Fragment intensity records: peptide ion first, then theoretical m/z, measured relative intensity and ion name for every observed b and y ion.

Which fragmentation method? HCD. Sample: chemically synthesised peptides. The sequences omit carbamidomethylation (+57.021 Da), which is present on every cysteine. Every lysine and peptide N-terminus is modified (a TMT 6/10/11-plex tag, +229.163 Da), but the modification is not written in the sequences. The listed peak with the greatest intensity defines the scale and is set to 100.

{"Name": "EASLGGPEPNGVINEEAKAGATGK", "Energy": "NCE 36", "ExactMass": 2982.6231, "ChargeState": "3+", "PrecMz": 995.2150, "peak_list": {"359.213": [39, "b1"],"376.276": [14, "y1"],"430.250": [32, "b2"],"433.297": [22, "y2"],"517.282": [58, "b3"],"534.345": [20, "y3"],"545.853": [15, "y7^2"],"581.371": [29, "y8^2"],"605.382": [10, "y4"],"630.366": [49, "b4"],"645.893": [20, "y9^2"],"662.403": [51, "y5"],"687.387": [49, "b5"],"710.414": [14, "y10^2"],"733.441": [50, "y6"],"744.409": [57, "b6"],"767.435": [25, "y11^2"],"823.978": [23, "y12^2"],"841.462": [5, "b7"],"873.512": [6, "y13^2"],"902.022": [25, "y14^2"],"959.044": [3, "y15^2"],"970.504": [100, "b8"],"1007.570": [77, "y16^2"],"1067.557": [2, "b9"],"1072.092": [3, "y17^2"],"1090.698": [16, "y7"],"1120.618": [15, "y18^2"],"1126.102": [18, "b18^2"],"1149.129": [15, "y19^2"],"1161.736": [19, "y8"],"1177.639": [27, "y20^2"],"1181.600": [13, "b10"],"1190.131": [5, "b20^2"],"1225.650": [6, "b21^2"],"1234.182": [9, "y21^2"],"1238.621": [14, "b11"],"1276.174": [2, "b22^2"],"1277.698": [6, "y22^2"],"1290.778": [12, "y9"],"1304.685": [5, "b23^2"],"1313.216": [7, "y23^2"],"1337.690": [18, "b12"],"1419.821": [7, "y10"],"1450.774": [6, "b13"],"1533.864": [17, "y11"],"1564.817": [4, "b14"],"1646.948": [13, "y12"],"1693.859": [3, "b15"],"1803.038": [3, "y14"],"1822.902": [3, "b16"]}}

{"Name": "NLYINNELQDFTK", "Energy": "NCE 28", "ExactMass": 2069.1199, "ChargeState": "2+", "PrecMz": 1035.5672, "peak_list": {"344.213": [33, "b1"],"376.276": [48, "y1"],"457.297": [52, "b2"],"477.323": [28, "y2"],"620.361": [70, "b3"],"624.392": [100, "y3"],"733.445": [64, "b4"],"739.419": [27, "y4"],"847.488": [20, "b5"],"867.477": [19, "y5"],"961.530": [11, "b6"],"980.561": [25, "y6"],"1090.573": [27, "b7"],"1203.657": [19, "b8"],"1223.647": [23, "y8"],"1331.716": [14, "b9"],"1337.690": [69, "y9"],"1446.743": [42, "b10"],"1450.774": [33, "y10"],"1613.837": [22, "y11"]}}

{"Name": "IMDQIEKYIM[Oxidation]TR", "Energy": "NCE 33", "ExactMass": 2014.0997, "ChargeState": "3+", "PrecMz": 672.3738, "peak_list": {"175.119": [33, "y1"],"276.167": [9, "y2"],"343.254": [32, "b1"],"423.202": [3, "y3"],"474.295": [10, "b2"],"528.807": [22, "y6^2"],"536.286": [3, "y4"],"589.322": [100, "b3"],"593.329": [8, "y7^2"],"649.871": [9, "y8^2"],"658.886": [45, "b7^2"],"699.349": [3, "y5"],"713.900": [82, "y9^2"],"717.380": [19, "b4"],"740.418": [43, "b8^2"],"771.413": [8, "y10^2"],"796.960": [32, "b9^2"],"830.464": [7, "b5"],"836.934": [15, "y11^2"],"870.477": [14, "b10^2"],"921.001": [14, "b11^2"],"959.507": [10, "b6"]}}

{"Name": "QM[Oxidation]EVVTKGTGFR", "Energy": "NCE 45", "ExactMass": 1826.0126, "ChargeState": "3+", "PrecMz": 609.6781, "peak_list": {"120.081": [41, "imm. F"],"175.119": [100, "y1"],"322.187": [8, "y2"],"358.229": [89, "b1"],"379.209": [27, "y3"],"447.772": [34, "y6^2"],"480.257": [11, "y4"],"498.295": [11, "y7^2"],"505.264": [10, "b2"],"537.278": [33, "y5"],"547.830": [14, "y8^2"],"597.364": [22, "y9^2"],"634.307": [18, "b3"],"661.885": [16, "y10^2"],"724.913": [11, "b9^2"],"733.375": [6, "b4"],"735.403": [1, "y11^2"],"753.424": [4, "b10^2"],"832.444": [3, "b5"],"894.536": [9, "y6"],"995.584": [22, "y7"],"1094.652": [19, "y8"],"1193.720": [10, "y9"],"1322.763": [6, "y10"],"1347.771": [2, "b8"]}}

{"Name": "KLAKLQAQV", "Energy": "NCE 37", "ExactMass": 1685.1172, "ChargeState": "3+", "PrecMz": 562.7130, "peak_list": {"118.086": [12, "y1"],"246.145": [17, "y2"],"294.218": [32, "b1^2"],"317.182": [7, "y3"],"350.760": [29, "b2^2"],"386.278": [27, "b3^2"],"564.907": [54, "b4^2"],"587.428": [15, "b1"],"621.449": [44, "b5^2"],"685.479": [100, "b6^2"],"700.512": [5, "b2"],"720.997": [71, "b7^2"],"771.549": [15, "b3"],"785.026": [20, "b8^2"],"915.582": [12, "y6"],"986.620": [12, "y7"],"1099.704": [10, "y8"]}}

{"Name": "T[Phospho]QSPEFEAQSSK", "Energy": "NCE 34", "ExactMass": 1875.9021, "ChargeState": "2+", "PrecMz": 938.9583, "peak_list": {"376.276": [99, "y1"],"411.184": [59, "b1"],"463.308": [86, "y2"],"539.243": [13, "b2"],"550.340": [71, "y3"],"626.275": [24, "b3"],"678.398": [52, "y4"],"749.435": [80, "y5"],"878.478": [33, "y6"],"1025.547": [32, "y7"],"1128.481": [12, "b7"],"1251.642": [100, "y9"],"1338.674": [27, "y10"]}}

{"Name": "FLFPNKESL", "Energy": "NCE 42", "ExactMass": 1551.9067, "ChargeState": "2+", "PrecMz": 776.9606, "peak_list": {"377.239": [100, "b1"],"490.323": [79, "b2"],"603.376": [4, "b6^2"],"637.391": [36, "b3"],"667.897": [4, "b7^2"],"705.434": [9, "y4"],"711.413": [2, "b8^2"],"819.477": [7, "y5"],"848.487": [4, "b5"],"916.530": [45, "y6"],"1063.599": [11, "y7"],"1176.683": [5, "y8"]}}

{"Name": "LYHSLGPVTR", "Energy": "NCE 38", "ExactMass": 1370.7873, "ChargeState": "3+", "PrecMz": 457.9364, "peak_list": {"175.119": [19, "y1"],"236.648": [5, "y4^2"],"276.167": [7, "y2"],"321.700": [1, "y6^2"],"322.192": [33, "b3^2"],"343.254": [49, "b1"],"365.708": [24, "b4^2"],"375.235": [8, "y3"],"450.761": [4, "b6^2"],"472.288": [20, "y4"],"506.318": [100, "b2"],"529.309": [61, "y5"],"642.393": [21, "y6"],"643.377": [15, "b3"],"729.425": [23, "y7"],"866.484": [1, "y8"]}}

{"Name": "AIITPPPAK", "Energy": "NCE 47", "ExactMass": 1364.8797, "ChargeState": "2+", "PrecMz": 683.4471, "peak_list": {"301.207": [100, "b1"],"321.213": [2, "y4^2"],"376.276": [42, "y1"],"414.291": [76, "b2"],"447.313": [11, "y2"],"527.375": [25, "b3"],"544.366": [39, "y3"],"628.423": [13, "b4"],"641.418": [52, "y4"],"738.471": [17, "y5"],"839.519": [2, "y6"]}}

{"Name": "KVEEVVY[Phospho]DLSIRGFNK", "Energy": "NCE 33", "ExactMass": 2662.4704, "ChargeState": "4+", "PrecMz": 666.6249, "peak_list": {"294.218": [6, "b1^2"],"343.752": [9, "b2^2"],"376.276": [22, "y1"],"408.273": [19, "b3^2"],"425.758": [8, "y5^2"],"472.794": [34, "b4^2"],"482.301": [11, "y6^2"],"490.319": [5, "y2"],"522.329": [20, "b5^2"],"525.817": [20, "y7^2"],"571.863": [18, "b6^2"],"582.359": [100, "y8^2"],"639.872": [5, "y9^2"],"657.364": [30, "b12^3"],"676.371": [4, "b13^3"],"694.409": [13, "y4"],"750.891": [88, "b8^2"],"761.387": [9, "y10^2"],"807.433": [10, "b9^2"],"810.921": [19, "y11^2"],"860.455": [11, "y12^2"],"924.977": [11, "y13^2"],"989.498": [8, "y14^2"]}}